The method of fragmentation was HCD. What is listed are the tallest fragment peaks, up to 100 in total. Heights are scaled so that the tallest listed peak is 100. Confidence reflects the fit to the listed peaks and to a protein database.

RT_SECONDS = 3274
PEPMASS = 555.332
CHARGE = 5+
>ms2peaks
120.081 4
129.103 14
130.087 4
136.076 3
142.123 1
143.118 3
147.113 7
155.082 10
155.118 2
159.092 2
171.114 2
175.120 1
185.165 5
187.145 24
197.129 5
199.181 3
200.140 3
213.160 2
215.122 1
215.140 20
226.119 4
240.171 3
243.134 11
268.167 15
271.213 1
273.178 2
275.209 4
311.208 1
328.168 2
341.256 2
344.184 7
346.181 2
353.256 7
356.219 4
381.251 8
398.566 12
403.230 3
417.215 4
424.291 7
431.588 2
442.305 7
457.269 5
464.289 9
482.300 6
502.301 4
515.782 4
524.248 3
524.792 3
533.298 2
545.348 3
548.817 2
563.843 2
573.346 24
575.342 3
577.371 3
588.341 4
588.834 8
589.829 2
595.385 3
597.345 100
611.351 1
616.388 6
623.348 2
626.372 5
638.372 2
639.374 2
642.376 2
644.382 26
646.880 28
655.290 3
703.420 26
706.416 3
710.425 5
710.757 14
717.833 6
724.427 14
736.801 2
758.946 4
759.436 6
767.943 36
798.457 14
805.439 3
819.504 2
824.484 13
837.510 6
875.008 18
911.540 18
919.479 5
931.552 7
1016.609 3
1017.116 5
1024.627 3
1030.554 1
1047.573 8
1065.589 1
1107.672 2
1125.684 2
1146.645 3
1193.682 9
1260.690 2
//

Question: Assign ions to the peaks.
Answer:
ion	m/z
y1	147.113
y2	275.209
y5	623.348
y9(2+)	548.817
y10	1193.682
y10(2+)	597.345
y10(3+)	398.566
y11(2+)	646.880
y11(3+)	431.588
y12(2+)	703.420
y13(2+)	767.943
y14(2+)	824.484
y15(2+)	875.008
y16(2+)	931.552
y18(2+)	1016.609
y19(3+)	710.425
b3	341.256
b4	442.305
b5	573.346
b6	644.382
b8	798.457
b9	911.540
b10	1024.627
b11	1125.684
y1-H2O	129.103
y1-NH3	130.087
y10-NH3(2+)	588.834
y11-NH3(2+)	638.372
y13-NH3(2+)	759.436
b4-H2O	424.291
b6-H2O	626.372
b11-H2O	1107.672
a5	545.348
a6	616.388
int GL-CO	143.118
int PG	155.082
int GL	171.114
int VL-CO	185.165
int LT-CO	187.145
int VP	197.129
int VL	213.160
int LT	215.140
int APG	226.119
int LE	243.134
int PGL	268.167
int LTM-H2O	328.168
int TLE	344.184
int LTM	346.181
int LEI	356.219
int PGLI	381.251
int LTMA	417.215
int ITLE	457.269
int PGLIT	482.300
int PGLITL	595.385
int PFRVAA	642.376
imm F	120.081
imm Y	136.076
y18(2+) isotope	1017.116

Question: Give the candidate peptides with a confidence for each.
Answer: KVLTMAPGLITLEIVPFRVAAYNKK (99%)